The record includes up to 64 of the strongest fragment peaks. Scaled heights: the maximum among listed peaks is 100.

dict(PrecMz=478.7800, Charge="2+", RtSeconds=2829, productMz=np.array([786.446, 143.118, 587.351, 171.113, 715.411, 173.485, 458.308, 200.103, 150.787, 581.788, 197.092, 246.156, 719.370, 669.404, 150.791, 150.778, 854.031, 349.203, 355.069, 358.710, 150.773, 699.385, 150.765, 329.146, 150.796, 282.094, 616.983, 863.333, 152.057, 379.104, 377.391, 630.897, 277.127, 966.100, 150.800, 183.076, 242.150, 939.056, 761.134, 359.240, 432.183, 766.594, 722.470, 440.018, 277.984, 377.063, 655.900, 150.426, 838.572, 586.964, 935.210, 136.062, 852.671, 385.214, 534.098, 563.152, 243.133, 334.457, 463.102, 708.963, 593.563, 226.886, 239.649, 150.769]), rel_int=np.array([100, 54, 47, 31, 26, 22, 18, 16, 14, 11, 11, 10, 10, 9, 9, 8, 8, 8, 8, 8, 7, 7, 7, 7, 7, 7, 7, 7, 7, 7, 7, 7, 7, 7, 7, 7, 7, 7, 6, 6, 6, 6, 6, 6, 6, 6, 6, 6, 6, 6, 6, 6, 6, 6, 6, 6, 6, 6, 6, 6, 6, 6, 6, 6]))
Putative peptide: AVAQEVLAR
Reliability: 0.99
Mods: none
Formula: C41H73N13O13
Monoisotopic mass: 955.5451 Da
Precursor error: +0.4 ppm
Share of listed intensity explained: 47%
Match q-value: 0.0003
Protein: DAAF9 N-terminal domain-containing protein (CHLRE_11g467556v5, A0A2K3D7A4)
Identified fragments: 786.446 -> y7, 143.118 -> a2, 587.351 -> y5, 171.113 -> b2, 715.411 -> y6, 458.308 -> y4, 200.103 -> int(AQ), 246.156 -> y2, 349.203 -> y6-H2O++, 329.146 -> int(AQE), 242.150 -> b3, 359.240 -> y3, 385.214 -> y7-NH3++

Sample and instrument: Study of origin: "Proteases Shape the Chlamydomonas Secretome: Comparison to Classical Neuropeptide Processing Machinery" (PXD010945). The sample was taken from Chlamydomonas reinhardtii. Sample conditions: material: soluble secretome of mating gametes; extract: SDS-PAGE gel slice, tryptic digest. Peptides were generated by digestion with trypsin. MS instrument: Orbitrap Fusion.